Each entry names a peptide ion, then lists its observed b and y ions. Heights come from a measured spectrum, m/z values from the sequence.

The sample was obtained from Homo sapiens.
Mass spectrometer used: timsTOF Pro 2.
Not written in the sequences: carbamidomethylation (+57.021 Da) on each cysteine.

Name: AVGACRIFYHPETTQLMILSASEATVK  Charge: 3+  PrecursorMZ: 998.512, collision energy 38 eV
347.229	526	y3
418.266	999	y4
792.410	421	y8
802.388	894	b14^2
905.494	820	y9
1018.578	421	y10
1175.578	463	b10

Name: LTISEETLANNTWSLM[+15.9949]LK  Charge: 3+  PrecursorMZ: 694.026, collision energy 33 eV
215.139	363	b2
833.411	211	y14^2
876.927	999	y15^2
933.469	626	y16^2
983.993	428	y17^2
1122.561	70	y9

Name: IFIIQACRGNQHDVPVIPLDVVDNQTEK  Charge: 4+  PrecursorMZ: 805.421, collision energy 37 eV
377.203	146	y3
505.262	103	y4
524.251	123	y9^2
530.292	105	b9^2
615.386	165	b5
619.305	156	y5
629.320	478	y11^2
685.862	263	y12^2
719.872	201	b12^2
734.332	238	y6
777.386	210	b13^2
783.922	238	y14^2
826.920	235	b14^2
833.400	427	y7
875.446	181	b15^2
924.981	439	b16^2
932.468	112	y8
959.499	148	y17^2
981.523	999	b17^2
1047.495	133	y9
1086.591	169	b19^2
1144.104	185	b20^2
1160.579	39	y10
1173.620	91	b10
1193.639	148	b21^2
1257.632	101	y11
1301.678	96	b11
1366.675	46	y24^2
1421.737	101	b25^2
1438.737	101	b12
1652.833	52	b14